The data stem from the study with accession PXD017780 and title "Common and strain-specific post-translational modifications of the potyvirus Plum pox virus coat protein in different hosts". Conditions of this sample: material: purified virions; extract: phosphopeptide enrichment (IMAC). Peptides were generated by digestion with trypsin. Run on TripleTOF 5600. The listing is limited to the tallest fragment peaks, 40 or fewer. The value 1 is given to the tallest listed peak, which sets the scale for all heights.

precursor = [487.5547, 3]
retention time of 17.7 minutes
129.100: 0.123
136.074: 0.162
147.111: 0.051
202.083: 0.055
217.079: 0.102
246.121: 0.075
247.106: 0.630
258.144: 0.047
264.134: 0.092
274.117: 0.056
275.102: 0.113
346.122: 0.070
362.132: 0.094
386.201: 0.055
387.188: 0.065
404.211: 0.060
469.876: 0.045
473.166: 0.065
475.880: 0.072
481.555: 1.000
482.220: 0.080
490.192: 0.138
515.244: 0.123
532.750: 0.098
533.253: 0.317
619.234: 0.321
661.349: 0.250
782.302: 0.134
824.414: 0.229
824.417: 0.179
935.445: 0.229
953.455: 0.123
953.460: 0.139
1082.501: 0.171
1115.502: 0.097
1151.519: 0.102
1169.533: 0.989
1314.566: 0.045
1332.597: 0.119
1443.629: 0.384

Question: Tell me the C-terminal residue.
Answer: Lysine, i.e. K.

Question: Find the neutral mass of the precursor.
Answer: The expression (m/z − 1.00728) × 3 evaluates to 1459.642 Da.

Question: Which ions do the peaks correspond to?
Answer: y(1) = 147.111, y(3) = 404.211, y(4) = 533.253, y(5) = 661.349, y(6) = 824.414, y(7) = 953.455, y(8) = 1082.501, y(9) = 1169.533, y(10) = 1332.597, b(10) = 1314.566, y(2)-H2O = 258.144, y(3)-H2O = 386.201, y(3)-NH3 = 387.188, y(4)-H2O = 515.244, y(7)-H2O = 935.445, y(8)-H2O²⁺ = 532.750, y(9)-H2O = 1151.519, b(2)-H2O = 274.117, b(2)-NH3 = 275.102, b(3)-NH3 = 362.132, b(4)-H2O = 490.192, b(5)-H2O = 619.234, b(6)-H2O = 782.302, a(2) = 264.134, p-H2O³⁺ = 481.555, SE internal = 217.079, SEE internal = 346.122, immonium Y = 136.074

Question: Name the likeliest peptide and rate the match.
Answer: QYSEEYKEQEK - high

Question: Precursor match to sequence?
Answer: -3.0 ppm, based on a calculated m/z of 487.5562.

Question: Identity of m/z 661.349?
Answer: That peak, m/z 661.349, is y(5): the last 5 residues (KEQEK), charge 1+.